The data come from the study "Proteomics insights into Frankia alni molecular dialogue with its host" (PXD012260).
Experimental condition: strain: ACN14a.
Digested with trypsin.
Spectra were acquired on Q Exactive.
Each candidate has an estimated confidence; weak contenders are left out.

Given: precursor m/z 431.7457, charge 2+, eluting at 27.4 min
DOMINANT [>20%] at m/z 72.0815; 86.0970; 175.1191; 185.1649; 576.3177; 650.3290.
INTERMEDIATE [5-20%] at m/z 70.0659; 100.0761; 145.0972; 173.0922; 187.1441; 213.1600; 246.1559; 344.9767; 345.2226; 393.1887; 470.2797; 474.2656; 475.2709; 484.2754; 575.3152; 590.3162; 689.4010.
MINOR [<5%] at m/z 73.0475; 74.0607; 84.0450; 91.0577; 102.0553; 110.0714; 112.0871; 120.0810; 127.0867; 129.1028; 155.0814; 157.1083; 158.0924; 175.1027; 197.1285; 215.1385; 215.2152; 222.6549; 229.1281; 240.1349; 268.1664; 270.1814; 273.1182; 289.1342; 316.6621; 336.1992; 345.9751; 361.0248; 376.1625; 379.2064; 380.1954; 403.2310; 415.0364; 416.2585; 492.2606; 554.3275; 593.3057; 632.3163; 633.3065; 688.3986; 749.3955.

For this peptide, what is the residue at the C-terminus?
Arginine, R.

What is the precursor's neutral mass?
The expression (m/z − 1.00728) × 2 evaluates to 861.477 Da.

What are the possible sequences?
LVGTVSMR [0.99]

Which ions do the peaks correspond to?
72.0815 is Imm-V, 74.0607 is Imm-T, 86.0970 is Imm-L/I, 112.0871 is Imm-R-NH3, 157.1083 is y1-H2O, 158.0924 is y1-NH3, 175.1191 is y1, 185.1649 is a2, 213.1600 is b2, 270.1814 is b3, 289.1342 is y2-NH3, 316.6621 is y6-H2O++, 376.1625 is y3-NH3, 393.1887 is y3, 492.2606 is y4, 593.3057 is y5, 632.3163 is y6-H2O, 633.3065 is y6-NH3, 650.3290 is y6, 749.3955 is y7
Probable co-eluting peptide: ATITALDR, 2+, precursor 430.75. Ions: 173.0922 is b2, 403.2310 is y3, 474.2656 is y4, 575.3152 is y5, 688.3986 is y6